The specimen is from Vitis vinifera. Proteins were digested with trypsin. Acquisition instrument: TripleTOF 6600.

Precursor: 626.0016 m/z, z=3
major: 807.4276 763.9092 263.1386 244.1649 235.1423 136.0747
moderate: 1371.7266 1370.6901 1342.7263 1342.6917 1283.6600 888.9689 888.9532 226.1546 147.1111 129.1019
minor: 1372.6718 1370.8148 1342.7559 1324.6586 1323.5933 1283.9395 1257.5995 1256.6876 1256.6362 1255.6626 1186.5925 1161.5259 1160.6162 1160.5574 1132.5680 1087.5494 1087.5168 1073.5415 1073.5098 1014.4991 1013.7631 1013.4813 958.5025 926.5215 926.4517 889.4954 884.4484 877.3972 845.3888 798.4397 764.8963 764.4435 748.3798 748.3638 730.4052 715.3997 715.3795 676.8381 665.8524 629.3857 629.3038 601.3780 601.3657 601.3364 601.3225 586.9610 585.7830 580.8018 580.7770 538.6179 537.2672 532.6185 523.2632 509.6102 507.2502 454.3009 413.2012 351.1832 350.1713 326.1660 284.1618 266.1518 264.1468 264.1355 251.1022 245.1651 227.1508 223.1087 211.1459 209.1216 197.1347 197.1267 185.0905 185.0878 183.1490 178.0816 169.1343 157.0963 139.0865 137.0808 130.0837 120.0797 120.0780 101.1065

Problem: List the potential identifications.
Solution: VYSPVESIRDEFPIPK
Posterior probability: 99%
Runners-up: n/a

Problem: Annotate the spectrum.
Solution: [(147.11, "y1"), (244.16, "y2"), (454.30, "y4"), (601.37, "y5"), (730.41, "y6"), (601.34, "y10^2+"), (665.85, "y11^2+"), (715.38, "y12^2+"), (763.91, "y13^2+"), (509.61, "y13^3+"), (807.43, "y14^2+"), (538.62, "y14^3+"), (888.97, "y15^2+"), (263.14, "b2"), (350.17, "b3"), (129.10, "y1-H2O"), (130.08, "y1-NH3"), (226.15, "y2-H2O"), (798.44, "y14-H2O^2+"), (1014.50, "b9-NH3"), (1257.60, "b11-H2O"), (629.30, "b11-H2O^2+"), (235.14, "a2"), (157.10, "int. SP-CO"), (169.13, "int. PV-CO"), (183.15, "int. PI-CO"), (185.09, "int. SP"), (197.13, "int. PV"), (211.15, "int. PI"), (223.11, "int. YS-CO"), (251.10, "int. YS"), (266.15, "int. SPV-H2O"), (284.16, "int. SPV"), (326.17, "int. PVE"), (413.20, "int. SPVE"), (101.11, "K immonium"), (120.08, "F immonium"), (136.07, "Y immonium"), (137.08, "Y immonium isotope"), (245.17, "y2 isotope"), (264.15, "b2 isotope")]